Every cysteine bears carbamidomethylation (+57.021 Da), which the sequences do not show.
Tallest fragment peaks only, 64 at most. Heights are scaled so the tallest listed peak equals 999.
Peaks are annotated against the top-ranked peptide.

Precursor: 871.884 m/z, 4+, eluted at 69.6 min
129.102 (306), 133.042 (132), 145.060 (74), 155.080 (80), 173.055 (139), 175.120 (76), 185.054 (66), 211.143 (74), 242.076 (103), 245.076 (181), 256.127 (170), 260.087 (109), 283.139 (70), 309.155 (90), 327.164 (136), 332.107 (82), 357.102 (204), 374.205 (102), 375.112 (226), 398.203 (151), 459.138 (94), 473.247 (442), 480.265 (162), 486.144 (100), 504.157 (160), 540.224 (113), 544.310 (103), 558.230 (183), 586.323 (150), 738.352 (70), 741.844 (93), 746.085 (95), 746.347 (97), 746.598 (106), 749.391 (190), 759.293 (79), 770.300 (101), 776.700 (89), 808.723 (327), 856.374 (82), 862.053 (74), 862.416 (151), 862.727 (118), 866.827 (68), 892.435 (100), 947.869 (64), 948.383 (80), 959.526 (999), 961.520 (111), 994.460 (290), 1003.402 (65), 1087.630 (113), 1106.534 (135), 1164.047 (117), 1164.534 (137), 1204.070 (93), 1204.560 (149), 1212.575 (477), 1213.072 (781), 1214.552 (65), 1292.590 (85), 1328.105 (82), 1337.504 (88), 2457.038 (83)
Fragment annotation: 133.042: Imm-C(cam), 145.060: a2, 155.080: internal PG, 173.055: b2, 175.120: y1, 211.143: internal PL, 242.076: b3-H2O, 245.076: internal DE, 256.127: internal PGT, 260.087: b3, 327.164: internal PGTA, 332.107: internal SDE, 357.102: b4-H2O, 374.205: internal PLY, 375.112: b4, 398.203: internal PGTAA, 473.247: y4, 480.265: y8++, 486.144: b5-H2O, 504.157: b5, 544.310: y9++, 558.230: internal PGTAAC, 586.323: y5, 749.391: y6, 759.293: b8, 808.723: y21+++, 862.053: y22+++, 892.435: y15++, 959.526: y8, 994.460: y27+++, 1087.630: y9, 1106.534: y19++, 1164.047: y20++, 1204.070: y21-NH3++, 1212.575: y21++, 1213.072: y21++ M+1, 1292.590: y22++, 1328.105: y23++
Candidate sequences:
1) DGSDEPGTAACPN[Deamidated]GSFHCTNTGYKPLYIPSNR, near certain, 98%
PTMs: deamidation on N13 | Monoisotopic mass: 3483.5096 Da | Bonds covered: 17 of 31 | Protein match: Glucosidase 2 subunit beta (PRKCSH, P14314) | Residues: 60-91 | Taxon: Homo sapiens | Order not fixed by the main ion series: D1-G2, P6-T8, G14-H17, C18-Y23, P25-L26, P29-N31

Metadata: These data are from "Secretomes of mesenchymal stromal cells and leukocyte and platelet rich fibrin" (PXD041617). Sampled organism(s): Homo sapiens. Recorded for this sample: material: L-PRF conditioned medium; extract: conditioned medium, 3 kDa ultrafiltration. The protein sample was treated with trypsin for digestion. Spectra were acquired by HCD fragmentation; the instrument was LTQ Orbitrap Elite.